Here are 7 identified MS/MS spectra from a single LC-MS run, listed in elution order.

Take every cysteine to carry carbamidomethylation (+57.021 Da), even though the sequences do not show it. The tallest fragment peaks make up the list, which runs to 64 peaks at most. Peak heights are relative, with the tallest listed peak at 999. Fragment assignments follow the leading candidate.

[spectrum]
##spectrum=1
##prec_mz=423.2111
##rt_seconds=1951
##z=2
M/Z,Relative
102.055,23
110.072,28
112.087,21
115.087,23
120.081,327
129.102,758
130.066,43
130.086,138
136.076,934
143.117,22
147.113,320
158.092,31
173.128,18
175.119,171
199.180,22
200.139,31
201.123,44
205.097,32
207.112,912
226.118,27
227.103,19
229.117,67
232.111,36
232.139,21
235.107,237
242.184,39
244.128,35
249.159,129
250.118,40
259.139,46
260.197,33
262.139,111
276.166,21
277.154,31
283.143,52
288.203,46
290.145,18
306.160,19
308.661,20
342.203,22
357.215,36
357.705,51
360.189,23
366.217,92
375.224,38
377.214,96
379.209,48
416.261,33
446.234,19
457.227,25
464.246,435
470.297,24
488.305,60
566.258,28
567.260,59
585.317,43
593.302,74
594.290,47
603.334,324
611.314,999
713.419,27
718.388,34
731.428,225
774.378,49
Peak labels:
| m/z | ion |
|---|---|
| 611.314 | y5 |
| 136.076 | imm(Y) |
| 207.112 | a2 |
| 464.246 | y4 |
| 120.081 | imm(F) |
| 235.107 | b2 |
| 175.119 | y1 |
| 377.214 | y3 |
| 593.302 | y5-H2O |
| 774.378 | y6 |
| 594.290 | y5-NH3 |
| 259.139 | y2-NH3 |
| 158.092 | y1-NH3 |
| 360.189 | y3-NH3 |
| 276.166 | y2 |
| 112.087 | imm(R-NH3) |
| 306.160 | y5^2+ |
| 446.234 | y4-H2O |
Sequence: AYFSTTR - confident
Source protein: PITH domain-containing protein (Mp_5g06260, A0AAF6BFI5); Position in protein: 149-155; Taxon: Marchantia polymorpha; Order not shown by the fragments: none

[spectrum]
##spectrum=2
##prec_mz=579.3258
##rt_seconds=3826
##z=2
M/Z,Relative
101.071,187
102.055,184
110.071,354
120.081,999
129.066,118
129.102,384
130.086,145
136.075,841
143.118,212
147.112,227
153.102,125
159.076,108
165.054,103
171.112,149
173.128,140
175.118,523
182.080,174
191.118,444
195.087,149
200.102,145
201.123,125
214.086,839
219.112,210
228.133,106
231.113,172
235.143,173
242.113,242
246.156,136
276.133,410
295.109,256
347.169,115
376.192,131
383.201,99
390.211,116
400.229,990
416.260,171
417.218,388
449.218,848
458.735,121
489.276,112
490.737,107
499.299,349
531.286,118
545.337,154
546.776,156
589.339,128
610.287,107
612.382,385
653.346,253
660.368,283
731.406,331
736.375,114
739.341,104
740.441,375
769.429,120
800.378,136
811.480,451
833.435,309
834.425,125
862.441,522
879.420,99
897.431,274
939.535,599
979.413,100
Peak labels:
| m/z | ion |
|---|---|
| 120.081 | imm(F) |
| 400.229 | y3 |
| 939.535 | y9 |
| 175.118 | y1 |
| 811.480 | y7 |
| 191.118 | a2 |
| 276.133 | b3 |
| 612.382 | y5 |
| 740.441 | y6 |
| 499.299 | y4 |
| 219.112 | b2 |
| 101.071 | imm(Q) |
| 200.102 | int. GAA |
| 347.169 | b4 |
| 383.201 | y3-NH3 |
Sequence: AFGAAQLVPQR - confident
Order not shown by the fragments: A1-F2, P9-Q10

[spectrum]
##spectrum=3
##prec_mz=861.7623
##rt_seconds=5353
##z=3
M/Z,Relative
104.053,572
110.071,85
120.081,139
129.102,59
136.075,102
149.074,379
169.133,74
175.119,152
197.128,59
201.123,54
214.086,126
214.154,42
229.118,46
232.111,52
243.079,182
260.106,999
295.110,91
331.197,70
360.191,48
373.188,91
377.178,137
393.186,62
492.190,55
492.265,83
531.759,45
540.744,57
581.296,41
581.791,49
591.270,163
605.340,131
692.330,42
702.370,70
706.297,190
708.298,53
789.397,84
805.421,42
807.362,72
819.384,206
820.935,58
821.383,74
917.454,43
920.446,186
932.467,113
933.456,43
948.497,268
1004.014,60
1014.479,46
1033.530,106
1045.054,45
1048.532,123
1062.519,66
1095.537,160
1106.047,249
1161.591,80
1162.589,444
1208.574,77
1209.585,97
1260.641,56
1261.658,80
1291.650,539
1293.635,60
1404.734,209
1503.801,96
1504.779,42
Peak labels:
| m/z | ion |
|---|---|
| 260.106 | b2 |
| 104.053 | imm(M) |
| 1291.650 | y11 |
| 1162.589 | y21^2+ |
| 948.497 | y17^2+ |
| 1106.047 | y20^2+ |
| 1404.734 | y12 |
| 819.384 | y7 |
| 706.297 | y6 |
| 243.079 | b2-NH3 |
| 591.270 | y5 |
| 1095.537 | y9 |
| 175.119 | y1 |
| 377.178 | y3 |
| 605.340 | int. PSAHVL |
| 1048.532 | y19^2+ |
| 932.467 | y8 |
| 136.075 | imm(Y) |
| 1503.801 | y13 |
| 373.188 | b3 |
| 110.071 | imm(H) |
| 169.133 | int. PV-CO |
| 393.186 | int. PSAH |
| 1004.014 | y18-H2O^2+ |
| 197.128 | int. PV |
| 820.935 | y14^2+ |
| 540.744 | b10^2+ |
| 201.123 | int. ID-CO |
| 232.111 | a2 |
| 360.191 | int. PVY |
| 229.118 | int. ID |
Sequence: MQIDAEPSAHVLPVYILDVDSDR - confident
Order not shown by the fragments: M1-Q2, A5-E6, P7-A9, P13-V14, V19-D20, S21-D22

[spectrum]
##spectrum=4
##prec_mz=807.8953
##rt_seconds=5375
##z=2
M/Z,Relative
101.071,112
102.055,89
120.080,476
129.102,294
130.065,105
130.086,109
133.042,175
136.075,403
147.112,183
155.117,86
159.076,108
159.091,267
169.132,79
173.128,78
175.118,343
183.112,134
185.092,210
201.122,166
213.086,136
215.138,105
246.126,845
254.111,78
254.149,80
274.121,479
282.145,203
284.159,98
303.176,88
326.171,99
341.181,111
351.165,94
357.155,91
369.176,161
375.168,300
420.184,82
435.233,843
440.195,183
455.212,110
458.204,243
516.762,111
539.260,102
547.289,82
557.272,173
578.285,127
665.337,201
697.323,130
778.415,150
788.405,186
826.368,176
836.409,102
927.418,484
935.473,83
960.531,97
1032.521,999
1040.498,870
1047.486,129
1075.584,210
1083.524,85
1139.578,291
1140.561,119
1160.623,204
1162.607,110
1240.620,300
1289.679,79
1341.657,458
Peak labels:
| m/z | ion |
|---|---|
| 1040.498 | y8 |
| 246.126 | a2 |
| 435.233 | y3 |
| 927.418 | y7 |
| 274.121 | b2 |
| 120.080 | imm(F) |
| 1341.657 | y11 |
| 136.075 | imm(Y) |
| 175.118 | y1 |
| 1240.620 | y10 |
| 375.168 | b3 |
| 1139.578 | y9 |
| 458.204 | b4-H2O |
| 185.092 | int. DP-CO |
| 826.368 | y6 |
| 133.042 | a1 |
| 557.272 | b5-H2O |
| 201.122 | int. TV |
| 213.086 | int. DP |
| 183.112 | int. TV-H2O |
| 697.323 | y5 |
| 215.138 | int. LT |
| 357.155 | b3-H2O |
| 102.055 | imm(E) |
| 173.128 | int. TV-CO |
Sequence: CLTTVLTEFDPYR - confident
Order not shown by the fragments: C1-L2, F9-D10, P11-Y12

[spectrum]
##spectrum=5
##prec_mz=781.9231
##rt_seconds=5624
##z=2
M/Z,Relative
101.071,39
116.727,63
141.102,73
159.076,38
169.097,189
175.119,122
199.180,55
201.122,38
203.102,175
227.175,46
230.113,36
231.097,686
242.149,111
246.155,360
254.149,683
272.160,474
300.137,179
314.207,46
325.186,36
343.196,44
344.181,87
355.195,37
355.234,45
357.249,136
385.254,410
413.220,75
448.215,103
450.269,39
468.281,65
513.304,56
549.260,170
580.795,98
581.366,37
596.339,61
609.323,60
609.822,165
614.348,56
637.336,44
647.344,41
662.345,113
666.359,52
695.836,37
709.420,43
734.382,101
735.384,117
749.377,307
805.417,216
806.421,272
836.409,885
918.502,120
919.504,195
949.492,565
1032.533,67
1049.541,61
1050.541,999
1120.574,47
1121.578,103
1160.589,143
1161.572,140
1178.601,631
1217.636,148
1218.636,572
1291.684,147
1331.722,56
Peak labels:
| m/z | ion |
|---|---|
| 1050.541 | y10 |
| 836.409 | y8 |
| 254.149 | b3-H2O |
| 1178.601 | y11 |
| 949.492 | y9 |
| 272.160 | b3 |
| 246.155 | y2 |
| 749.377 | y7 |
| 549.260 | y5 |
| 1291.684 | y12 |
| 1160.589 | y11-H2O |
| 1161.572 | y11-NH3 |
| 175.119 | y1 |
| 662.345 | y6 |
| 242.149 | int. LQ |
| 448.215 | y4 |
| 580.795 | y11-H2O^2+ |
| 1032.533 | y10-H2O |
| 596.339 | b6-H2O |
| 513.304 | b5 |
| 614.348 | b6 |
| 199.180 | int. LL-CO |
| 314.207 | int. SLL |
| 227.175 | int. LL |
| 355.234 | int. LLQ |
| 637.336 | y12-H2O^2+ |
| 343.196 | int. LQT |
| 709.420 | b7-H2O |
| 101.071 | imm(Q) |
| 159.076 | b2 |
| 201.122 | int. SL |
| 325.186 | int. LQT-H2O |
| 230.113 | int. QT |
Sequence: ASLLQTLSSLTSDAR - confident
Source protein: Importin N-terminal domain-containing protein (AXG93_369s1380, A0A176VSM4); Position in protein: 95-109; Taxon: Marchantia polymorpha; Order not shown by the fragments: A1-S2, S12-D13

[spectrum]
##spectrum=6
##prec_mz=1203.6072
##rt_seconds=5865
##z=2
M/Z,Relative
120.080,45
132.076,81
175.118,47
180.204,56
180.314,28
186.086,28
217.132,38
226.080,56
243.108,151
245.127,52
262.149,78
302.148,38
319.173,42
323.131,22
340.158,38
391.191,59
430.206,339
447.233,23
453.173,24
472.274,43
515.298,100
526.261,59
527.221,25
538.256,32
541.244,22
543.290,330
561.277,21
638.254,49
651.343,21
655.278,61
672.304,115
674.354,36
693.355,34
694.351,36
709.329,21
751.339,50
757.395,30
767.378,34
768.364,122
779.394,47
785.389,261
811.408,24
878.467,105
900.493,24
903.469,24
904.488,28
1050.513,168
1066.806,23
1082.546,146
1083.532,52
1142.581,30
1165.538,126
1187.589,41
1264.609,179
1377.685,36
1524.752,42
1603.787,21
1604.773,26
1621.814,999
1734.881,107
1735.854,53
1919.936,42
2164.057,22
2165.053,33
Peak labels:
| m/z | ion |
|---|---|
| 1621.814 | y14 |
| 430.206 | int. QPFG |
| 543.290 | int. PFGQI |
| 785.389 | b7 |
| 1264.609 | y11 |
| 1050.513 | y9 |
| 243.108 | b2 |
| 1082.546 | y19^2+ |
| 1165.538 | y10 |
| 768.364 | b7-NH3 |
| 672.304 | b6 |
| 1734.881 | y15 |
| 878.467 | y7 |
| 262.149 | y2 |
| 655.278 | b6-NH3 |
| 391.191 | y3 |
| 226.080 | b2-NH3 |
| 245.127 | y2-NH3 |
| 779.394 | y6 |
| 175.118 | y1 |
| 120.080 | imm(F) |
| 1524.752 | y13 |
| 340.158 | b3 |
| 302.148 | int. PFG |
| 1377.685 | y12 |
| 767.378 | b7-H2O |
| 2165.053 | y19 iso1 |
| 538.256 | y4 |
| 757.395 | a7 |
| 1142.581 | b10 |
| 186.086 | int. GQ |
| 1604.773 | y14-NH3 |
| 527.221 | b5-NH3 |
| 811.408 | y14^2+ |
| 2164.057 | y19 |
| 323.131 | b3-NH3 |
| 651.343 | y5 |
| 1603.787 | y14-H2O |
Sequence: NQPFGQIPFIVDGDVQLFESR - confident
Source protein: glutathione transferase (AXG93_2035s1010, A0A176VP78); Position in protein: 49-69; Taxon: Marchantia polymorpha; Order not shown by the fragments: N1-Q2, F4-Q6, G13-D14

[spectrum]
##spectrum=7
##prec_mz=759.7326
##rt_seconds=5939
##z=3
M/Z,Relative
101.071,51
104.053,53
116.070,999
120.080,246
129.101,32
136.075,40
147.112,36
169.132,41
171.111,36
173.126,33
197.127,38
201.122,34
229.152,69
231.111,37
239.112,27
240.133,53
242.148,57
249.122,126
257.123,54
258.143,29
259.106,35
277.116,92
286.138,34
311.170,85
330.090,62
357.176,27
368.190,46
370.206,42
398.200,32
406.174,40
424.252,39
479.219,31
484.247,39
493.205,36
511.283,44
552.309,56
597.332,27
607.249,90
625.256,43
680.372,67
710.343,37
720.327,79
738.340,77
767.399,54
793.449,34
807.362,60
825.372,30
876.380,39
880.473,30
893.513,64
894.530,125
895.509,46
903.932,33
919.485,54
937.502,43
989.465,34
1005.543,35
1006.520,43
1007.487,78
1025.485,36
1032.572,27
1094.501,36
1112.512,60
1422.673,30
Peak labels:
| m/z | ion |
|---|---|
| 116.070 | y1 |
| 120.080 | imm(F) |
| 249.122 | a2 |
| 277.116 | b2 |
| 607.249 | b6-H2O |
| 311.170 | int. PVN |
| 720.327 | b7-H2O |
| 738.340 | b7 |
| 229.152 | y2 |
| 680.372 | int. PVNIQQ |
| 1112.512 | b11 |
| 807.362 | b8-H2O |
| 242.148 | int. IQ |
| 552.309 | int. PVNIQ |
| 257.123 | int. QQ |
| 240.133 | int. GLS-H2O |
| 101.071 | imm(Q) |
| 625.256 | b6 |
| 370.206 | int. IQQ |
| 169.132 | int. PV-CO |
| 406.174 | b3-H2O |
| 424.252 | int. PVNI |
| 484.247 | int. NIQQ |
| 197.127 | int. PV |
| 710.343 | a7 |
| 1094.501 | b11-H2O |
| 1025.485 | b10 |
| 493.205 | b4-H2O |
| 171.111 | int. GL |
| 259.106 | b2-H2O |
| 201.122 | int. LS |
| 173.126 | int. LS-CO |
| 398.200 | int. SPVN |
| 1422.673 | b14 |
| 825.372 | b8 |
| 258.143 | int. GLS |
Sequence: EFFSGGLSSISPVNIQQLGSLP - fairly confident
Order not shown by the fragments: E1-F2, F3-G6, S9-I10, P12-N14, I15-S20

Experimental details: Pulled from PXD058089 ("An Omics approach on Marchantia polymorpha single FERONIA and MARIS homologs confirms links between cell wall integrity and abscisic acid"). The specimen is from Marchantia polymorpha. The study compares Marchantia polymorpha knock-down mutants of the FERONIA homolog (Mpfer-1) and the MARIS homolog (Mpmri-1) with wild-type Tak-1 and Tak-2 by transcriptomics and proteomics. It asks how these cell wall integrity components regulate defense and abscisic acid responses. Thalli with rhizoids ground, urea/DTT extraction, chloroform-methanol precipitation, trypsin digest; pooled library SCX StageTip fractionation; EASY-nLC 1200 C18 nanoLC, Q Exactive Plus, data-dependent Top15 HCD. Conditions of this sample: run type: fraction series; material: thallus with rhizoids; pooled conditions: Tak-1, Tak-2, Mpfer-1, Mpmri-1; extract: strong cation exchange fractionation; fraction: SCX fraction 8. The proteins were cleaved with trypsin. The instrument was Q Exactive Plus, and the fragmentation method was HCD.